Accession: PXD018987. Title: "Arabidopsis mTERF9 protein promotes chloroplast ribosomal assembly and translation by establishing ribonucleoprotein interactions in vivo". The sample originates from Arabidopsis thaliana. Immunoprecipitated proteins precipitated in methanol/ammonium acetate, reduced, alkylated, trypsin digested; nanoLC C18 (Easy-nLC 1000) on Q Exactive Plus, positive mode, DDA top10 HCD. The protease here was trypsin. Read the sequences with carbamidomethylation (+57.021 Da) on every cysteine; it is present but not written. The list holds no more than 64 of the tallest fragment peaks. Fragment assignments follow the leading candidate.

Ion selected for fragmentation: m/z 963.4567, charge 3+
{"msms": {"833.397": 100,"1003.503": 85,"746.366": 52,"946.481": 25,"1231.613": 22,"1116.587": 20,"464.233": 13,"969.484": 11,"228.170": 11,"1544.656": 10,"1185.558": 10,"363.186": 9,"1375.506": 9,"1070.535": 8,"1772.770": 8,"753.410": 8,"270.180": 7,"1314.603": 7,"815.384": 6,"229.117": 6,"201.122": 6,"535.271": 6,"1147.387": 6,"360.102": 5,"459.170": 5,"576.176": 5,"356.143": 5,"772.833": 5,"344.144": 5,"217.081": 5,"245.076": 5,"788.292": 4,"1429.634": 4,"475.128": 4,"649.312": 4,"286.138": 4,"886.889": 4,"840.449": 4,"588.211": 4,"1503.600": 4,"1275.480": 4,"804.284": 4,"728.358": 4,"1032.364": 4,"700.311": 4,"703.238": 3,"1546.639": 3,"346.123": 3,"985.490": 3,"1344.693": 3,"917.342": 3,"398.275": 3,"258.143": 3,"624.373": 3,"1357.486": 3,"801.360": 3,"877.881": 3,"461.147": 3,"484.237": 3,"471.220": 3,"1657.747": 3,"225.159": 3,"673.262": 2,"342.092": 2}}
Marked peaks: y3 = 363.186; y4 = 464.233; y5 = 535.271; y6 = 649.312; y7 = 746.366; y8 = 833.397; y9 = 946.481; y10 = 1003.503; y11 = 1116.587; y12 = 1231.613; y13 = 1344.693; b3 = 270.180; b4 = 398.275; b6 = 624.373; b7 = 753.410; b8 = 840.449; b9 = 969.484; b10 = 1070.535; b11 = 1185.558; b12 = 1314.603; b13 = 1429.634; b14 = 1544.656; b14^2 = 772.833; b15 = 1657.747; b16 = 1772.770; b16^2 = 886.889; y2-H2O = 258.143; y7-H2O = 728.358; y8-H2O = 815.384; y10-H2O = 985.490; b16-H2O^2 = 877.881; int. IS = 201.122; int. ES = 217.081; int. VK = 228.170; int. DL = 229.117; int. DE = 245.076; int. DLG = 286.138; int. DED-H2O = 342.092; int. DDL = 344.144; int. EES = 346.123; int. PEE = 356.143; int. DED = 360.102; int. DDLD = 459.170; int. TDED = 461.147; int. PNATS = 471.220; int. DEDD = 475.128; int. KPEE = 484.237; int. PEESET = 673.262
Proposed peptides:
#1 GIVKPEESETDEDDLDLGISPNATSEK - firm, 99%
PTMs: none
Mass error: +0.8 ppm
Explained intensity: 89%
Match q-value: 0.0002
Precursor neutral mass: 2887.348 Da
Stretches of unproven order: G1-V3, P5-E6, S25-K27